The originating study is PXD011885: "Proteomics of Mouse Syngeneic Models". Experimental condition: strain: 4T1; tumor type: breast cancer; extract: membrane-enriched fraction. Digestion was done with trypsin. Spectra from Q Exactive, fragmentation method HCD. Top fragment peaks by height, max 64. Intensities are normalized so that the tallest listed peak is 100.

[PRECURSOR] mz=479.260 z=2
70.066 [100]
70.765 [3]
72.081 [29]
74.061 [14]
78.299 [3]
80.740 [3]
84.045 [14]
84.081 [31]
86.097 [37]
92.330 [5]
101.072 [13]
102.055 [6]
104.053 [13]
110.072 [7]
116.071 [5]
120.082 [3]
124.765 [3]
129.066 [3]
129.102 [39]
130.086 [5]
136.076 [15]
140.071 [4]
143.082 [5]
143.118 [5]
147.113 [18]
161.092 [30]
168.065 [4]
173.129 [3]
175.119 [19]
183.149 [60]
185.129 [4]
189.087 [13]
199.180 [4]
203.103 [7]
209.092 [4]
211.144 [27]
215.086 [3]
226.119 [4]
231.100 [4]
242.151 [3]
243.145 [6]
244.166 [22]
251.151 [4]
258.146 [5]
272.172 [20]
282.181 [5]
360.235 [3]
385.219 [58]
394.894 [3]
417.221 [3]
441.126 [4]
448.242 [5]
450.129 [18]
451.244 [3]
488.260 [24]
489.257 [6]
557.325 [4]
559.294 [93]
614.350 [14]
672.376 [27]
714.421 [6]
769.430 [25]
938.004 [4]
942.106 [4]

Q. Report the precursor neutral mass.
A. Mass (neutral) 956.505 Da, computed as (m/z − 1.00728) × 2.

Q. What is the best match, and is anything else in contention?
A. TSPLAAQNR
Chance of being right: 99%

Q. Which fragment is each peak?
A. {"y1+": 175.119, "y3+": 417.221, "y4+": 488.260, "y5+": 559.294, "y6+": 672.376, "y7+": 769.430, "y7++": 385.219, "b2+": 189.087, "a1+": 74.061, "a2+": 161.092, "a3+": 258.146, "int(AA)": 143.082, "int(PL-CO)": 183.149, "int(LA)": 185.129, "int(PL)": 211.144, "int(PLA)": 282.181, "immonium P": 70.066, "immonium Q-NH3": 84.045, "immonium L/I": 86.097, "immonium Q": 101.072}

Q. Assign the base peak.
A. The ion immonium P accounts for m/z 70.066: the immonium ion of proline.

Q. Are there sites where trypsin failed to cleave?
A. No.

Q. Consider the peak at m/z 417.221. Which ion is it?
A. The signal at m/z 417.221 is annotated y3+: the last 3 residues (QNR), charge 1+.

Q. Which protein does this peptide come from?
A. Adenylate cyclase type 7 (Adcy7, P51829), residues 704 to 712 (other genes whose proteins hold it: 1).